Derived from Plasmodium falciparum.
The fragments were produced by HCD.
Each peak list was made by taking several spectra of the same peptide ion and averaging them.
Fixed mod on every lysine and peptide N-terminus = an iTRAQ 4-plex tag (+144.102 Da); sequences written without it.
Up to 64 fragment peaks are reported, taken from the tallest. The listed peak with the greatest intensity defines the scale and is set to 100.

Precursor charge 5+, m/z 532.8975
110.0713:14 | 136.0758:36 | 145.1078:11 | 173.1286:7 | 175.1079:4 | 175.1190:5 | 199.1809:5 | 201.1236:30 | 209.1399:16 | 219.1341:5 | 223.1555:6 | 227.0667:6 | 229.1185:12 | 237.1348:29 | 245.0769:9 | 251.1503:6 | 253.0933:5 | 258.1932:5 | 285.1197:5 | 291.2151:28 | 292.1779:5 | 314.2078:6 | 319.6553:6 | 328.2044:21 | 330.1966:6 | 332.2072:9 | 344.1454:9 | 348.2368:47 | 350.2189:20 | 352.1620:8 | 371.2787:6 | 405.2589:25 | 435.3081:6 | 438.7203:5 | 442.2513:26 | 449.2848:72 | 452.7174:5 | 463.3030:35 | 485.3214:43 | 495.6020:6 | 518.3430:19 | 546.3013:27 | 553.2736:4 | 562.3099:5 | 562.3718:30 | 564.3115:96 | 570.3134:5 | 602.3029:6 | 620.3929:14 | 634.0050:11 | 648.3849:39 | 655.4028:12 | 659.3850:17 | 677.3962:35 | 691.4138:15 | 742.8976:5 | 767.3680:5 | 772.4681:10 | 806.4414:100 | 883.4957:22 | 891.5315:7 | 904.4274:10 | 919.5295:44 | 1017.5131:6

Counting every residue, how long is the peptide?
Its length is 21 residues.

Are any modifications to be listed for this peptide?
No, none to report.

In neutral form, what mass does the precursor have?
2659.451 Da, which is the difference m/z − 1.00728 multiplied by 5.

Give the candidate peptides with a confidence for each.
  ILNYIGGTSIHVDHIPMHINK - near certain, 99%

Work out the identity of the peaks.
110.0713 immonium H | 136.0758 immonium Y | 145.1078 tag ion | 258.1932 b1 | 291.2151 y1 | 328.2044 y4 2+ | 350.2189 int IHV | 352.1620 int HVD | 371.2787 b2 | 405.2589 y2 | 442.2513 y6 2+ | 485.3214 b3 | 495.6020 y11 3+ | 518.3430 y3 | 562.3099 y13 3+ | 620.3929 a4 | 634.0050 y16 3+ | 648.3849 b4 | 655.4028 y4 | 742.8976 y11 2+ | 883.4957 y6